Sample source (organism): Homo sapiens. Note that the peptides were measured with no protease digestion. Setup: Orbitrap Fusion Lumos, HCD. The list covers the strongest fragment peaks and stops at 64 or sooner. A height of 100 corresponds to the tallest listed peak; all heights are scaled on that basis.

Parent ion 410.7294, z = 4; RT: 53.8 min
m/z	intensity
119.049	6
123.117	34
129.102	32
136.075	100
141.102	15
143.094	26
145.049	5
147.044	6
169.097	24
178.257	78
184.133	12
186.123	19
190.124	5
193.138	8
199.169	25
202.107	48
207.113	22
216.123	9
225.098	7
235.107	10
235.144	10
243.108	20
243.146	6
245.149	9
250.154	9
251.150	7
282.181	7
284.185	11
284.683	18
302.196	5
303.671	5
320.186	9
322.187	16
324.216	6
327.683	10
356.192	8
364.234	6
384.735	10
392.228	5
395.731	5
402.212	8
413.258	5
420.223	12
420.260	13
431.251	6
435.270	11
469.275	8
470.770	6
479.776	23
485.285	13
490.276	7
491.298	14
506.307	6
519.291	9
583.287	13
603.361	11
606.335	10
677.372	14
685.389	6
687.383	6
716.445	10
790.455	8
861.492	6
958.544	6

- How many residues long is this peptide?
  Length: 15 residues.

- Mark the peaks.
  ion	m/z
y2	243.108
y3	356.192
y4	469.275
y4 2+	235.144
y5	606.335
y5 2+	303.671
y6	677.372
y7	790.455
y7 2+	395.731
y8	861.492
y8 2+	431.251
y9	958.544
y9 2+	479.776
y9 3+	320.186
b2	235.107
b4	420.223
b5	583.287
y2-H2O	225.098
y9-H2O 2+	470.770
b4-H2O	402.212
a2	207.113
a4	392.228
int(PAI)	282.181
int(IAH)	322.187
int(HLI)	364.234
int(IAHL)	435.270
int(PAIAH)	490.276
int(PAIAHL)	603.361
imm(Y)	136.075

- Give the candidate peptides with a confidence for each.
  YAGKYVPAIAHLIHS
Confidence in the match: confident, 99%

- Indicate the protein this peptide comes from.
  Probable serine carboxypeptidase CPVL (CPVL, Q9H3G5), residues 205 to 219.

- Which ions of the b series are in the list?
  b2, b4 and b5.